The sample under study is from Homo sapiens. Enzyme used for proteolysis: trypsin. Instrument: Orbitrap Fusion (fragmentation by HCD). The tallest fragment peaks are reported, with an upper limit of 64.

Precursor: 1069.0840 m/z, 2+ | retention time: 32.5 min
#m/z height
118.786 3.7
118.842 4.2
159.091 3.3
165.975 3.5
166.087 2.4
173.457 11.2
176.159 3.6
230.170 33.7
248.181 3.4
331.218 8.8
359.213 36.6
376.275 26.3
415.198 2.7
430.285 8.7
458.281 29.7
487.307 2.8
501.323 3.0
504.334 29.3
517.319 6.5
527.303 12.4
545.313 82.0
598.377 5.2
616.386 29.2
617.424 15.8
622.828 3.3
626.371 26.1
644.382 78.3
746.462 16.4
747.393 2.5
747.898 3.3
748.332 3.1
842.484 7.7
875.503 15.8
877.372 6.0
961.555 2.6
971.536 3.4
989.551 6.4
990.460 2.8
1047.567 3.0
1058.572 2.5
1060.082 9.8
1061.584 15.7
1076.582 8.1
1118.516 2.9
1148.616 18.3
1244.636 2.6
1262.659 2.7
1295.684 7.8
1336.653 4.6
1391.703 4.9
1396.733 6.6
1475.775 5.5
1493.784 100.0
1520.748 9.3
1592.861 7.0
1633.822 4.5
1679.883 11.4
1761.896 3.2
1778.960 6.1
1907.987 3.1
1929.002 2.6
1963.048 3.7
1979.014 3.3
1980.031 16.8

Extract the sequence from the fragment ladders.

Precursor (2+) at m/z 1069.0840: neutral mass 2136.153 Da.

Stepping through the y ions from the C-terminus, beginning from water plus a proton (19.018):
y1 376.275: +357.257 = K(+229.16)
y2 504.334: +128.059 = Q
y3 617.424: +113.090 = L/I
y4 746.462: +129.038 = E
y5 875.503: +129.041 = E
y6 1061.584: +186.081 = W
y7 1148.616: +87.032 = S
y8 1295.684: +147.068 = F
y9 1396.733: +101.049 = T
y10 1493.784: +97.051 = P
y11 1592.861: +99.077 = V
y12 1679.883: +87.022 = S
y13 1778.960: +99.077 = V
Between the last y ion and the whole peptide (MH+): 358.20 = E with the terminal +229.16

The b ions, taken from the N-terminus, build up from a proton (1.007):
b1 359.213: +358.206 = E with the terminal +229.16
b2 458.281: +99.068 = V
b3 545.313: +87.032 = S
b4 644.382: +99.069 = V
b6 842.484: +198.102 = a gap that could be P + T
b7 989.551: +147.067 = F
b8 1076.582: +87.031 = S
b9 1262.659: +186.077 = W
b10 1391.703: +129.044 = E
b11 1520.748: +129.045 = E
b12 1633.822: +113.074 = L/I
b13 1761.896: +128.074 = Q
Step from the final b ion to the whole peptide (MH+ - H2O): 357.25 = K(+229.16)

Matched to (tmt)-EVSVPTFSWEEIQK(tmt), 2136.151 Da calc. Note that the steps do not separate L from I.

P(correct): 99%
Assigned peaks:
y(1) 376.275
y(2) 504.334
y(3) 617.424
y(4) 746.462
y(5) 875.503
y(6) 1061.584
y(7) 1148.616
y(8) 1295.684
y(9) 1396.733
y(10) 1493.784
y(10)++ 747.393
y(11) 1592.861
y(12) 1679.883
y(13) 1778.960
b(1) 359.213
b(2) 458.281
b(3) 545.313
b(4) 644.382
b(6) 842.484
b(7) 989.551
b(8) 1076.582
b(9) 1262.659
b(10) 1391.703
b(11) 1520.748
b(12) 1633.822
b(13) 1761.896
y(2)-NH3 487.307
y(10)-H2O 1475.775
b(3)-H2O 527.303
b(4)-H2O 626.371
b(7)-H2O 971.536
b(8)-H2O 1058.572
a(1) 331.218
a(2) 430.285
a(3) 517.319
a(4) 616.386
a(7) 961.555
parent-H2O++ 1060.082
internal-PTFSWE 748.332
imm W 159.091
tag ion 230.170
y(10)++ iso1 747.898